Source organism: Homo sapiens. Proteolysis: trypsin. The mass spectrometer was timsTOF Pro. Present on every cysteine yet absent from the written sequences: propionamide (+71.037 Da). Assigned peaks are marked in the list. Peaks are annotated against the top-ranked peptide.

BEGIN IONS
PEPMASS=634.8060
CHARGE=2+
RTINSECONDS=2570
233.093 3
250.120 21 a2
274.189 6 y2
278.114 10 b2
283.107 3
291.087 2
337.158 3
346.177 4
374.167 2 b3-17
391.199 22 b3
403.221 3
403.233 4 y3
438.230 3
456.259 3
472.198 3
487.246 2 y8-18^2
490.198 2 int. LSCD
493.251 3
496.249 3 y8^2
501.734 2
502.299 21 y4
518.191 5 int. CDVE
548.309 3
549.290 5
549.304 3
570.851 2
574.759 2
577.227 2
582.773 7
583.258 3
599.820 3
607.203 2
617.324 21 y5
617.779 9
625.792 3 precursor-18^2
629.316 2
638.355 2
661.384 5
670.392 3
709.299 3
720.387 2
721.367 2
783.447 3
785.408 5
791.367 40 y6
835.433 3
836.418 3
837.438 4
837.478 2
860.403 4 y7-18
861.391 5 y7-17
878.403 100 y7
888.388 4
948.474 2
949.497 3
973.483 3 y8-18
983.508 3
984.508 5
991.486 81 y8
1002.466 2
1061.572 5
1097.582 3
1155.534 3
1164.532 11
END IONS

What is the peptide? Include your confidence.
NYLSCDVEVR
Confidence in the match: 0.99

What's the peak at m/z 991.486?
m/z 991.486 = y8; the last 8 residues (LSCDVEVR), charge 1+.

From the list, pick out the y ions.
y2, y3, y4, y5, y6, y7 and y8.

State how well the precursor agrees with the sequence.
By calculation the m/z is 634.8006, which means an error of +8.5 ppm.

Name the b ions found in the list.
b2 and b3.